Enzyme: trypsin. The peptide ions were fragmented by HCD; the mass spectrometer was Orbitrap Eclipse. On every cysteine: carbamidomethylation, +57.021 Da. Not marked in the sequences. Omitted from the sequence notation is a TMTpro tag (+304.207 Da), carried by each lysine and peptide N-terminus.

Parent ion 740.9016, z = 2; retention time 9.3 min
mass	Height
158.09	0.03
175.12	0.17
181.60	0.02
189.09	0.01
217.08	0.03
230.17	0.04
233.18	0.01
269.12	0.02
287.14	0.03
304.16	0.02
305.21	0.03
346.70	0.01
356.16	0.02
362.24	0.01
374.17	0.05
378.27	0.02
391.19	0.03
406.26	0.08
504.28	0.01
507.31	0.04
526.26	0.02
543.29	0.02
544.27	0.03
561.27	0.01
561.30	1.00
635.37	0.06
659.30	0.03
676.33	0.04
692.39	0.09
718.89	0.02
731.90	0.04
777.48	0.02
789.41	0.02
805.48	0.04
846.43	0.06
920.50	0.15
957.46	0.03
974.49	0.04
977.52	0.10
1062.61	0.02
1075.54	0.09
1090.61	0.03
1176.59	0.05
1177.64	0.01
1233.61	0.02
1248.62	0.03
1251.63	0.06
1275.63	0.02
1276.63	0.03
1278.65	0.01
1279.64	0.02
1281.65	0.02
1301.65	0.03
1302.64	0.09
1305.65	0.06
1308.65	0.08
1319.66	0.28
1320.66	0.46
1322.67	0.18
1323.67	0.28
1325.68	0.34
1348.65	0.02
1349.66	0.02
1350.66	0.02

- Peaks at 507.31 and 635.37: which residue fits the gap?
  The residue mass of glutamine (Q) is 128.06, which matches the gap of 128.06.

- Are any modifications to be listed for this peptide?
  No modifications to list.

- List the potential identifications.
  TTQGLDGLSER
Confidence: 99%
Other contenders: nothing close

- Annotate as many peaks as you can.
  m/z 561.30: y5
m/z 175.12: y1
m/z 920.50: b6
m/z 977.52: b7
m/z 1075.54: y10
m/z 692.39: b4
m/z 406.26: b1
m/z 846.43: y8
m/z 635.37: b3
m/z 374.17: y3-NH3
m/z 676.33: y6
m/z 731.90: precursor-H2O(2+)
m/z 507.31: b2
m/z 805.48: b5
m/z 974.49: y9
m/z 391.19: y3
m/z 217.08: int SE
m/z 305.21: intact tag
m/z 1090.61: b8
m/z 659.30: y6-NH3
m/z 544.27: y5-NH3
m/z 158.09: y1-NH3
m/z 957.46: y9-NH3
m/z 287.14: y2-NH3
m/z 543.29: y5-H2O
m/z 1062.61: a8
m/z 777.48: a5
m/z 304.16: y2
m/z 378.27: a1
m/z 789.41: y7
m/z 189.09: int SE-CO
m/z 504.28: y4
m/z 1177.64: b9

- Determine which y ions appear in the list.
  y1, y2, y3, y4, y5, y6, y7, y8, y9 and y10.

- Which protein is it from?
  Fructose-bisphosphate aldolase A (Aldoa, P05064), residues 124 to 134 (shared; other genes: 1).

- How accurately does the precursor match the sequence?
  The calculated value is m/z 740.9000, and the resulting error is +2.2 ppm.

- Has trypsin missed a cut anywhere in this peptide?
  None present.